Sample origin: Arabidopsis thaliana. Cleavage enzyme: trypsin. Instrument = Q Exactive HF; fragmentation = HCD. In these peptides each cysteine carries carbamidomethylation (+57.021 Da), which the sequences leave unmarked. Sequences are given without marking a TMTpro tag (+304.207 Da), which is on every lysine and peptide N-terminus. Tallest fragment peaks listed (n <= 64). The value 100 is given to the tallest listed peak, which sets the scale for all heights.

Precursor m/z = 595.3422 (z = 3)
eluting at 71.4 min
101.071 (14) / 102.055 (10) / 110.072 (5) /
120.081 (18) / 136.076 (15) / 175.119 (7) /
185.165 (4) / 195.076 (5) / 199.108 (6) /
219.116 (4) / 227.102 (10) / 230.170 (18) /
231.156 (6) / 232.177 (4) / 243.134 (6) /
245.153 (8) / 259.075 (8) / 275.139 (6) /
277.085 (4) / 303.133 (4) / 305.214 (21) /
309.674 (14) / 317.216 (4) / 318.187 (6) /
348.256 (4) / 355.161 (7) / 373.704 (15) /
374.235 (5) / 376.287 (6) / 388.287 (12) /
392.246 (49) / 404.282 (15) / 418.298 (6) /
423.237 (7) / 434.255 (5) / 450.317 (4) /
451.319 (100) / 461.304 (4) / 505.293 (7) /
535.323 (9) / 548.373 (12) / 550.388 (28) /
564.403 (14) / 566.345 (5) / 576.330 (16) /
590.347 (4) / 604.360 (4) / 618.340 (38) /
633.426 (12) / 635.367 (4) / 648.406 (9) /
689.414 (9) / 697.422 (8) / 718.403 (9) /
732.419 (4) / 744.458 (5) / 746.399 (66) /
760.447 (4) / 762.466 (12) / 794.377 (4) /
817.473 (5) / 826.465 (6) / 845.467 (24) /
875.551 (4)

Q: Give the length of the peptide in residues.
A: Length: 10 residues.

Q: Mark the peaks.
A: 451.319 is y1, 550.388 is y2, 697.422 is y3, 826.465 is y4, 392.246 is b1, 618.340 is b3, 746.399 is b4, 845.467 is b5, 633.426 is y3-CH4SO, 762.466 is y4-CH4SO, 875.551 is y5-CH4SO, 461.304 is a2, 590.347 is a3, 718.403 is a4, 817.473 is a5, 199.108 is int PE-CO, 227.102 is int PE, 243.134 is int LE, 259.075 is int EM[Oxidation]-H2O, 277.085 is int EM[Oxidation], 355.161 is int PEQ, 101.071 is imm. Q, 102.055 is imm. E, 305.214 is tag ion

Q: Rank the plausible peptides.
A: SPEQVLEM[Oxidation]VK - near certain